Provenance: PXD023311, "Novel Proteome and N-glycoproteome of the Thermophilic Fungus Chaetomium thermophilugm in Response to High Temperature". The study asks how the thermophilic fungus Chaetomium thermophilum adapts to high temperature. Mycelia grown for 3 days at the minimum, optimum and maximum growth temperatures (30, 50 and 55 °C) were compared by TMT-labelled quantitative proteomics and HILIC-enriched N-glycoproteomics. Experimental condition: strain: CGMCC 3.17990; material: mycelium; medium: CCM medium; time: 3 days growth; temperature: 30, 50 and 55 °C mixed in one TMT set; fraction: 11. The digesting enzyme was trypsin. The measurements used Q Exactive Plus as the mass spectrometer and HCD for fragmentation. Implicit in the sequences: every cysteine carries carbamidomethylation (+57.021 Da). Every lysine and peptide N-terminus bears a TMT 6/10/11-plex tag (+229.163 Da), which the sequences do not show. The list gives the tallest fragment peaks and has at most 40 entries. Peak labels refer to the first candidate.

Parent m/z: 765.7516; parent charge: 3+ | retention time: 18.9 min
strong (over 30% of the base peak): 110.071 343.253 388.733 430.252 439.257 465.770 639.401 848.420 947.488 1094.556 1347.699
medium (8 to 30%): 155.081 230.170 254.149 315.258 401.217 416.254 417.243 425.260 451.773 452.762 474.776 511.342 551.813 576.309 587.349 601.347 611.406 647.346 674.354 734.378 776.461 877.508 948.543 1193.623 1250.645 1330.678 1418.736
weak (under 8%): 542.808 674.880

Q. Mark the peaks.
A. 576.309 = y6, 647.346 = y7, 734.378 = y8, 848.420 = y9, 947.488 = y10, 1094.556 = y11, 1193.623 = y12, 1250.645 = y13, 1347.699 = y14, 674.354 = y14++, 1418.736 = y15, 343.253 = b1, 511.342 = b3, 639.401 = b4, 776.461 = b5, 388.733 = b5++, 877.508 = b6, 439.257 = b6++, 948.543 = b7, 474.776 = b7++, 551.813 = b9++, 601.347 = b10++, 674.880 = b11++, 1330.678 = y14-NH3, 430.252 = b6-H2O++, 465.770 = b7-H2O++, 542.808 = b9-H2O++, 315.258 = a1, 611.406 = a4, 155.081 = int. PG, 254.149 = int. PGV, 401.217 = int. PGVF, 110.071 = immonium H, 230.170 = cleaved tag

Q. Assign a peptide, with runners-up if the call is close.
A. IPAQHTAPGVFVNSAGSGLSR
Reliability: 99%
Other candidates: none found

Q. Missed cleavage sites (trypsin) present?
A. It has none.